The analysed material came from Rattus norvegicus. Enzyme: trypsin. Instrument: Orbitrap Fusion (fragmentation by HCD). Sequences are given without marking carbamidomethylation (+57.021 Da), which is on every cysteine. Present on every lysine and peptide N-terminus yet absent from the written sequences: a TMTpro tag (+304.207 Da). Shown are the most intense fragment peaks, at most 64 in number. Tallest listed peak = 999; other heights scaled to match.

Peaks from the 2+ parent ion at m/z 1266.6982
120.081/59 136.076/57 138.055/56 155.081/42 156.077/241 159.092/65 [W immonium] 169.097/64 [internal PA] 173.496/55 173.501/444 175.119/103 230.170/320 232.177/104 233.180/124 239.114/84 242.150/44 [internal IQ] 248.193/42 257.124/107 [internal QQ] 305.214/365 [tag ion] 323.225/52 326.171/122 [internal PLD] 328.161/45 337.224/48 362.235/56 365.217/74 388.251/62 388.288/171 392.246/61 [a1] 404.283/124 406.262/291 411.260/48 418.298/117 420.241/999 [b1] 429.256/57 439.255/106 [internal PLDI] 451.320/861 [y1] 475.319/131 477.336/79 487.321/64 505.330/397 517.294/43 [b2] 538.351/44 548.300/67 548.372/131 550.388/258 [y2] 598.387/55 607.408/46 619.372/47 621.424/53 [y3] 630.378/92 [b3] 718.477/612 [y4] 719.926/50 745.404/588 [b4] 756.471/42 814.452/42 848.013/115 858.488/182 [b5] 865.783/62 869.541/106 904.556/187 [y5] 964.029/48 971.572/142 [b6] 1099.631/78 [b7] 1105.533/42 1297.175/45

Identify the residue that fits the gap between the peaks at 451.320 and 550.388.
Difference 99.068, in line with valine (V) (residue mass 99.068).

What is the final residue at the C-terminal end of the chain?
K (lysine).

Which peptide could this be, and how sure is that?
{"DPLDIIQQGQTDWPAVK": 0.99}

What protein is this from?
Teneurin-2 (Tenm2, Q9R1K2), residues 884 to 900.